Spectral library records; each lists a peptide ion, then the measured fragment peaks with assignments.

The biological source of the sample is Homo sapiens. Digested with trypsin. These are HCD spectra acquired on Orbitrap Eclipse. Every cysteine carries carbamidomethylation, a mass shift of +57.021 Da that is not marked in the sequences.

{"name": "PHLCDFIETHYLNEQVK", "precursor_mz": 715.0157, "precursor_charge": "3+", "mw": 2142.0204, "productMz": [120.081, 129.102, 130.087, 136.075, 147.113, 166.060, 207.124, 229.013, 229.045, 235.118, 246.181, 251.151, 272.071, 371.137, 484.225, 516.270, 618.317, 623.262, 682.662, 682.993, 691.826, 692.330, 723.825, 731.398, 770.329, 782.889, 821.871, 876.393, 883.412, 885.897, 893.471, 894.450, 898.914, 955.460, 1012.465, 1016.445, 1031.521, 1113.515, 1132.555, 1261.620], "rel_int": [0.13, 0.34, 0.16, 0.32, 0.29, 0.36, 0.20, 0.15, 0.16, 1.00, 0.18, 0.12, 0.17, 0.26, 0.12, 0.13, 0.17, 0.17, 0.13, 0.32, 0.18, 0.20, 0.45, 0.29, 0.21, 0.12, 0.13, 0.12, 0.19, 0.21, 0.15, 0.58, 0.24, 0.31, 0.16, 0.12, 0.19, 0.15, 0.13, 0.16], "assignment": ["imm(F)", "y1-H2O", "y1-NH3", "imm(Y)", "y1", "", "a2", "", "", "b2", "y2", "", "", "", "", "", "", "b5", "y16+++", "", "", "", "", "", "b6", "", "", "b14-H2O++", "b7", "", "y7", "", "", "", "b8", "", "", "", "", ""]}
Certainty: very high

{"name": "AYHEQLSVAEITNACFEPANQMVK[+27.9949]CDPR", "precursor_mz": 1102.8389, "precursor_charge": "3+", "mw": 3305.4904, "productMz": [206.280, 229.009, 229.038, 272.171, 359.199, 446.366, 547.223, 672.315, 703.316, 714.829, 742.348, 764.386, 802.382, 910.438, 928.460, 933.422, 999.488, 1061.495, 1069.531, 1072.466, 1128.538, 1241.604, 1246.580, 1343.622, 1348.030, 1473.672, 1527.775, 1741.047, 1964.880], "rel_int": [0.10, 0.14, 0.28, 1.00, 0.10, 0.08, 0.09, 0.21, 0.19, 0.09, 0.19, 0.18, 0.10, 0.13, 0.15, 0.16, 0.13, 0.10, 0.10, 0.11, 0.36, 0.17, 0.10, 0.73, 0.10, 0.11, 0.15, 0.10, 0.15], "assignment": ["", "", "", "y2", "", "", "y4", "y11++", "y5", "", "b6", "b14++", "y6", "b8-H2O", "b8", "y7", "b9", "y8", "", "", "b10", "b11", "y10", "y11", "", "", "", "", "y16"]}
Certainty: high